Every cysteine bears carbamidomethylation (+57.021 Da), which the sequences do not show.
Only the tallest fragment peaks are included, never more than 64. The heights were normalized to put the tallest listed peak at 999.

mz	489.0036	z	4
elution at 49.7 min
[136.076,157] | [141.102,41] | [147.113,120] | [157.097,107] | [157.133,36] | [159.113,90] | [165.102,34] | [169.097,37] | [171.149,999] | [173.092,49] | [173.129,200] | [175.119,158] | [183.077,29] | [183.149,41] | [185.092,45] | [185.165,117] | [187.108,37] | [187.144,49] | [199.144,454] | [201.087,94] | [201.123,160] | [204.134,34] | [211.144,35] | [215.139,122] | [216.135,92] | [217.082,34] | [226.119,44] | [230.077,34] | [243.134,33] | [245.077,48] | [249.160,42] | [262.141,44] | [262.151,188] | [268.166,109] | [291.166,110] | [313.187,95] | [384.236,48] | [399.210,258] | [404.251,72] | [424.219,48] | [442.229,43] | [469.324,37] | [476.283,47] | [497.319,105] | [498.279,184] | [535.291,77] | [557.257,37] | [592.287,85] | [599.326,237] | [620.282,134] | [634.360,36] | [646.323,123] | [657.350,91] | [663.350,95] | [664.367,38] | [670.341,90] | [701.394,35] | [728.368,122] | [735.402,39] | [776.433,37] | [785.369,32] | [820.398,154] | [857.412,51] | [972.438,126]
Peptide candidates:
- VVLPSKEDIDEETVHSR: 99%
Formula: C83H137N23O31
Monoisotopic mass: 1951.9851 Da
Explained intensity: 58%
Bond coverage: 9 of 16
Measured neutral mass: 1951.985 Da
Peak annotations:
  171.149 a2
  199.144 b2
  399.210 y3
  599.326 y5
  173.129 int. TV-CO
  262.151 y2
  498.279 y4
  201.123 int. TV
  175.119 y1
  972.438 y8
  728.368 y6
  157.097 int. PS-CO
  313.187 int. PSK
  216.135 int. SK
  670.341 int. PSKEDI
  857.412 y7
  245.077 int. ED
  185.092 int. PS
  442.229 int. PSKE
  183.149 int. LP-CO
  557.257 int. PSKED
  211.144 int. LP
  217.082 int. ED-CO

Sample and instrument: Proteolysis was carried out with trypsin. Source instrument: Q Exactive.